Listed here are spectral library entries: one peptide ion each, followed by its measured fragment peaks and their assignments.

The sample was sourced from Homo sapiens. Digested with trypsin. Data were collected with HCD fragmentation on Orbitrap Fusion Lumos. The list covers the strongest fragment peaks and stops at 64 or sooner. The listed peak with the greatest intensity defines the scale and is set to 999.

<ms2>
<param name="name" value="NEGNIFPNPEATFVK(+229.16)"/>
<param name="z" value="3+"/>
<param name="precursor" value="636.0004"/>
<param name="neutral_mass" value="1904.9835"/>
<msms>
<pt mz="110.071" rel="250"/>
<pt mz="120.080" rel="526" label="Imm-F"/>
<pt mz="136.075" rel="74"/>
<pt mz="159.091" rel="160"/>
<pt mz="167.082" rel="58"/>
<pt mz="169.133" rel="63"/>
<pt mz="175.118" rel="126"/>
<pt mz="178.332" rel="100"/>
<pt mz="199.107" rel="129" label="int PE-CO"/>
<pt mz="212.102" rel="225" label="int PN"/>
<pt mz="216.097" rel="130" label="a2"/>
<pt mz="219.149" rel="62"/>
<pt mz="221.128" rel="107"/>
<pt mz="226.081" rel="70" label="b2-H2O"/>
<pt mz="227.102" rel="269" label="int PE"/>
<pt mz="230.170" rel="493" label="tag ion"/>
<pt mz="244.092" rel="196" label="b2"/>
<pt mz="283.104" rel="63" label="b3-H2O"/>
<pt mz="298.140" rel="144" label="int PEA"/>
<pt mz="301.114" rel="71" label="b3"/>
<pt mz="359.172" rel="67" label="int FPN"/>
<pt mz="376.276" rel="999" label="y1"/>
<pt mz="381.177" rel="99"/>
<pt mz="398.130" rel="56" label="b4-NH3"/>
<pt mz="415.159" rel="187" label="b4"/>
<pt mz="438.201" rel="58" label="int PNPE"/>
<pt mz="447.311" rel="63"/>
<pt mz="462.214" rel="67"/>
<pt mz="471.221" rel="75"/>
<pt mz="475.345" rel="962" label="y2"/>
<pt mz="477.327" rel="100"/>
<pt mz="483.223" rel="59"/>
<pt mz="485.218" rel="67"/>
<pt mz="501.794" rel="63" label="y7-H2O++"/>
<pt mz="502.298" rel="73" label="y7-H2O++ 13C"/>
<pt mz="505.305" rel="65"/>
<pt mz="510.800" rel="64" label="y7++"/>
<pt mz="511.216" rel="57" label="b5-NH3"/>
<pt mz="528.243" rel="177" label="b5"/>
<pt mz="535.269" rel="53"/>
<pt mz="612.625" rel="121"/>
<pt mz="622.414" rel="381" label="y3"/>
<pt mz="641.262" rel="55"/>
<pt mz="648.346" rel="62"/>
<pt mz="656.421" rel="69"/>
<pt mz="658.286" rel="122" label="b6-NH3"/>
<pt mz="675.313" rel="100" label="b6"/>
<pt mz="693.900" rel="130"/>
<pt mz="705.434" rel="55"/>
<pt mz="717.343" rel="76"/>
<pt mz="723.461" rel="320" label="y4"/>
<pt mz="756.208" rel="86"/>
<pt mz="756.443" rel="119"/>
<pt mz="776.485" rel="71" label="y5-H2O"/>
<pt mz="777.398" rel="64"/>
<pt mz="786.940" rel="154"/>
<pt mz="794.497" rel="280" label="y5"/>
<pt mz="796.483" rel="57"/>
<pt mz="816.492" rel="56"/>
<pt mz="832.371" rel="144"/>
<pt mz="886.407" rel="98" label="b8"/>
<pt mz="1002.583" rel="64" label="y7-H2O"/>
<pt mz="1003.572" rel="54" label="y7-NH3"/>
<pt mz="1020.596" rel="80" label="y7"/>
</msms>
</ms2>
Certainty: 99%

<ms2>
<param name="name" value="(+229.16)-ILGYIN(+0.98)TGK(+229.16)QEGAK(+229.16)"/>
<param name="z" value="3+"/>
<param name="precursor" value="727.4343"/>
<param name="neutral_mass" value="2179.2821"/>
<msms>
<pt mz="110.071" rel="294"/>
<pt mz="120.081" rel="85"/>
<pt mz="159.092" rel="84"/>
<pt mz="169.133" rel="64"/>
<pt mz="173.149" rel="104"/>
<pt mz="175.119" rel="68"/>
<pt mz="178.328" rel="396"/>
<pt mz="183.149" rel="69"/>
<pt mz="230.170" rel="999" label="tag ion"/>
<pt mz="248.180" rel="58"/>
<pt mz="315.259" rel="171" label="a1"/>
<pt mz="343.254" rel="291" label="b1"/>
<pt mz="376.277" rel="412" label="y1"/>
<pt mz="398.694" rel="195"/>
<pt mz="400.267" rel="88"/>
<pt mz="443.273" rel="111"/>
<pt mz="456.342" rel="114" label="b2"/>
<pt mz="486.325" rel="59" label="y3-H2O"/>
<pt mz="504.337" rel="98" label="y3"/>
<pt mz="513.361" rel="74" label="b3"/>
<pt mz="552.319" rel="58"/>
<pt mz="588.369" rel="76" label="y7++"/>
<pt mz="633.381" rel="66" label="y4"/>
<pt mz="638.886" rel="745" label="y8++"/>
<pt mz="659.322" rel="126"/>
<pt mz="674.921" rel="72"/>
<pt mz="676.423" rel="179" label="b4"/>
<pt mz="696.396" rel="235" label="y9++"/>
<pt mz="701.386" rel="62"/>
<pt mz="708.432" rel="100"/>
<pt mz="710.435" rel="111" label="b9++"/>
<pt mz="710.900" rel="79"/>
<pt mz="713.090" rel="58"/>
<pt mz="744.407" rel="66" label="y5-NH3"/>
<pt mz="770.482" rel="59"/>
<pt mz="774.970" rel="73"/>
<pt mz="789.511" rel="74" label="b5"/>
<pt mz="817.029" rel="63"/>
<pt mz="834.479" rel="90" label="y11++"/>
<pt mz="838.998" rel="70" label="b11++"/>
<pt mz="846.455" rel="65"/>
<pt mz="850.448" rel="58"/>
<pt mz="853.973" rel="60" label="y12-H2O++"/>
<pt mz="854.978" rel="92"/>
<pt mz="862.983" rel="132" label="y12++"/>
<pt mz="867.944" rel="71"/>
<pt mz="903.502" rel="73"/>
<pt mz="904.534" rel="352" label="b6"/>
<pt mz="910.536" rel="65" label="y13-H2O++"/>
<pt mz="911.529" rel="233"/>
<pt mz="919.536" rel="151" label="y13++"/>
<pt mz="920.024" rel="112"/>
<pt mz="932.531" rel="78"/>
<pt mz="937.511" rel="103"/>
<pt mz="976.063" rel="181"/>
<pt mz="1004.562" rel="86"/>
<pt mz="1011.592" rel="88"/>
<pt mz="1012.089" rel="290"/>
<pt mz="1012.586" rel="418"/>
<pt mz="1013.083" rel="641"/>
<pt mz="1112.602" rel="73"/>
<pt mz="1120.633" rel="118"/>
<pt mz="1122.646" rel="135"/>
<pt mz="1237.690" rel="89"/>
</msms>
</ms2>
Certainty: 99%

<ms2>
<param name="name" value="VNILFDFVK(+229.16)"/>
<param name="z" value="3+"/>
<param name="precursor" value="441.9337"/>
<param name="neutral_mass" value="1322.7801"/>
<msms>
<pt mz="120.081" rel="556" label="Imm-F"/>
<pt mz="124.087" rel="136"/>
<pt mz="169.097" rel="28"/>
<pt mz="178.324" rel="32"/>
<pt mz="183.112" rel="11"/>
<pt mz="186.124" rel="17" label="a2"/>
<pt mz="197.092" rel="51" label="b2-NH3"/>
<pt mz="199.180" rel="41" label="int IL-CO"/>
<pt mz="200.139" rel="64" label="int NI-CO"/>
<pt mz="214.118" rel="321" label="b2"/>
<pt mz="217.097" rel="12"/>
<pt mz="219.149" rel="43"/>
<pt mz="227.175" rel="20" label="int IL"/>
<pt mz="228.134" rel="41" label="int NI"/>
<pt mz="230.170" rel="172" label="tag ion"/>
<pt mz="233.165" rel="27" label="int LF-CO"/>
<pt mz="235.108" rel="40" label="int FD-CO"/>
<pt mz="248.180" rel="19"/>
<pt mz="261.159" rel="20" label="int LF"/>
<pt mz="263.104" rel="50" label="int FD"/>
<pt mz="281.124" rel="22"/>
<pt mz="282.181" rel="40"/>
<pt mz="299.208" rel="16" label="a3"/>
<pt mz="301.243" rel="25"/>
<pt mz="315.259" rel="15"/>
<pt mz="316.165" rel="30"/>
<pt mz="324.191" rel="10"/>
<pt mz="327.203" rel="176" label="b3"/>
<pt mz="329.238" rel="89"/>
<pt mz="331.254" rel="27"/>
<pt mz="341.219" rel="36" label="int NIL"/>
<pt mz="343.255" rel="35"/>
<pt mz="359.250" rel="24" label="y1-NH3"/>
<pt mz="361.187" rel="21"/>
<pt mz="362.173" rel="12" label="int DFV"/>
<pt mz="365.240" rel="19"/>
<pt mz="371.157" rel="12"/>
<pt mz="375.274" rel="27"/>
<pt mz="376.187" rel="53" label="int LFD"/>
<pt mz="376.276" rel="999" label="y1"/>
<pt mz="386.259" rel="13"/>
<pt mz="393.233" rel="90"/>
<pt mz="395.266" rel="25"/>
<pt mz="410.172" rel="14" label="int FDF"/>
<pt mz="412.291" rel="12" label="a4"/>
<pt mz="414.327" rel="18"/>
<pt mz="423.260" rel="10" label="b4-NH3"/>
<pt mz="429.250" rel="24"/>
<pt mz="440.286" rel="32" label="b4"/>
<pt mz="474.271" rel="10"/>
<pt mz="475.343" rel="356" label="y2"/>
<pt mz="476.213" rel="13"/>
<pt mz="489.270" rel="20" label="int ILFD"/>
<pt mz="490.286" rel="25"/>
<pt mz="542.332" rel="13"/>
<pt mz="575.374" rel="19"/>
<pt mz="589.297" rel="14"/>
<pt mz="603.367" rel="29"/>
<pt mz="622.410" rel="56" label="y3"/>
<pt mz="702.380" rel="12" label="b6"/>
<pt mz="704.416" rel="19"/>
<pt mz="732.409" rel="28"/>
<pt mz="737.435" rel="36" label="y4"/>
<pt mz="884.502" rel="20" label="y5"/>
</msms>
</ms2>
Certainty: 99%